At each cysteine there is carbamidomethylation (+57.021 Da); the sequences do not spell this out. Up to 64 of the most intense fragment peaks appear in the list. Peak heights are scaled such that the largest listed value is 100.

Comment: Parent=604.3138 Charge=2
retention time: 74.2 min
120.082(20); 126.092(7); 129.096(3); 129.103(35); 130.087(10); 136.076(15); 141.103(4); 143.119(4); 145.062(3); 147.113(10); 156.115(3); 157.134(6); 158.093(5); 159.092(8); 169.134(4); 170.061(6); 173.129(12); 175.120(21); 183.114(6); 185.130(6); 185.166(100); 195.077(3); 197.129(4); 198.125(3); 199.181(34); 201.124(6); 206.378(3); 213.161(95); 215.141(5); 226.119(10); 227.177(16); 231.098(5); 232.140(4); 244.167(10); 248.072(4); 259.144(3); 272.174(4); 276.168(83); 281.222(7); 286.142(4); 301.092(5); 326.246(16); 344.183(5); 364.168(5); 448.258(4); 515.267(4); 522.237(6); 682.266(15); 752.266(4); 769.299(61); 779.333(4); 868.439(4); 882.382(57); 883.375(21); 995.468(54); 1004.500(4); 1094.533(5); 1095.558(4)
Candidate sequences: {"LVILSCMDTR": "99%"}
Modified residues: only the fixed ones; Theoretical neutral mass: 1206.6101 Da; Precursor mass error: +2.5 ppm; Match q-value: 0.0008
What each peak is:
* 158.093 = y1-NH3
* 173.129 = LS-CO internal
* 175.120 = y1
* 183.114 = LS-H2O internal
* 185.166 = a2
* 199.181 = IL-CO internal
* 201.124 = LS internal
* 213.161 = b2
* 227.177 = IL internal
* 248.072 = SC internal
* 259.144 = y2-NH3
* 276.168 = y2
* 326.246 = b3
* 522.237 = y4
* 682.266 = y5
* 752.266 = y6-NH3
* 769.299 = y6
* 882.382 = y7
* 995.468 = y8
* 1094.533 = y9

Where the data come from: Conditions of this sample: organism: Clostridium kluyveri-dominated enrichment culture; material: cell pellet; medium: mineral medium. The peptides result from digestion with trypsin. The instrument was Q Exactive, and the fragmentation method was HCD.